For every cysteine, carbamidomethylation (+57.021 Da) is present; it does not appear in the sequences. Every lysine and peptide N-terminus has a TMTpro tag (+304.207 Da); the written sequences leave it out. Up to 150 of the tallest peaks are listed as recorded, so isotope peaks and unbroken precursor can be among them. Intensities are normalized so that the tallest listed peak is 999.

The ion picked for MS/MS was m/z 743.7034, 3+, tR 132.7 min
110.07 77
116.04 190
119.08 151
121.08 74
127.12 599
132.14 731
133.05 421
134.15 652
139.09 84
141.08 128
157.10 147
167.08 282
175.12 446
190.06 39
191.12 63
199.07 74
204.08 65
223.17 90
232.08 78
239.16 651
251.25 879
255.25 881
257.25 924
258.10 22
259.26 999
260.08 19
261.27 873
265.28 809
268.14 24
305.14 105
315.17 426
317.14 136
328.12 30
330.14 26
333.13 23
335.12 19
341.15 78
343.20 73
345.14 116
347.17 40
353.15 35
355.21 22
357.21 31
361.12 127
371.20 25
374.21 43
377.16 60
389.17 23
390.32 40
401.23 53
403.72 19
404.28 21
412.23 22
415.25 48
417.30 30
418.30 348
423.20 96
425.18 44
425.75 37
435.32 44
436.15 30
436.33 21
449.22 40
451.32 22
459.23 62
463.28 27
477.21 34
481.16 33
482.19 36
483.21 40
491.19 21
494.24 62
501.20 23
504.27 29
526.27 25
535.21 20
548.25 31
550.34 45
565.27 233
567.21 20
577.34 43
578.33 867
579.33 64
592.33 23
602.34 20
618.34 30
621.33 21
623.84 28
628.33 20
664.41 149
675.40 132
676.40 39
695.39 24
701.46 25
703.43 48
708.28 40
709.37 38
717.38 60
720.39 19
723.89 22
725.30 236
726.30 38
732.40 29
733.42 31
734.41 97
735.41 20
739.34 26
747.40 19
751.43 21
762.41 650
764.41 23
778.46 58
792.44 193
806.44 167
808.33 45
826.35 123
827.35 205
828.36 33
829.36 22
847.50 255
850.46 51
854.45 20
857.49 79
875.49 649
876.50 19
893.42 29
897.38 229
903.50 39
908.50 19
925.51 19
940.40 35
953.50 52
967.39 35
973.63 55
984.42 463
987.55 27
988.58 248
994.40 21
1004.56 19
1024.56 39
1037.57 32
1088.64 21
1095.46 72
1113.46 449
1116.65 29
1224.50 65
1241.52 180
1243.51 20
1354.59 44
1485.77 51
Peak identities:
reporter ion: 127.12
reporter ion: 132.14
reporter ion: 134.15
y1: 175.12
y3-NH3: 330.14
int. QES: 345.14
y3: 347.17
b1: 418.30
y4-NH3: 477.21
y4: 494.24
y5-NH3: 548.25
y5: 565.27
b2: 578.33
b2 13C: 579.33
y6-NH3: 708.28
y6: 725.30
y6 13C: 726.30
a4: 734.41
a4 13C: 735.41
b4: 762.41
y7-H2O: 808.33
y7: 826.35
a5: 847.50
b5-H2O: 857.49
b5: 875.49
b5 13C: 876.50
y8: 897.38
y9-NH3: 967.39
y9: 984.42
b6: 988.58
a7: 1088.64
y10-H2O: 1095.46
y10: 1113.46
b7: 1116.65
y11-NH3: 1224.50
y11: 1241.52
y12: 1354.59
Best hit: LCPSLLQESATCAFGDR (0.99)
Mods: only the fixed ones
Cleavages seen: 14 of 16

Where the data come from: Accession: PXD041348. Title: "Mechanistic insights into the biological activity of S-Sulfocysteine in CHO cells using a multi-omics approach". The sample was obtained from Cricetulus griseus. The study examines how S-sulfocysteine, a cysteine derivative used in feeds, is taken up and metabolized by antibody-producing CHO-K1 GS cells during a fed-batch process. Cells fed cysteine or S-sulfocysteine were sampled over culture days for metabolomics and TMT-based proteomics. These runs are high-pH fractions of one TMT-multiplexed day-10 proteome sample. Experimental condition: run type: fraction series; strain: CHO-K1 GS; material: cells; extract: tryptic peptides, high pH reversed-phase fraction; fraction: fraction 3. enzyme=trypsin. The instrument in this experiment was timsTOF Pro.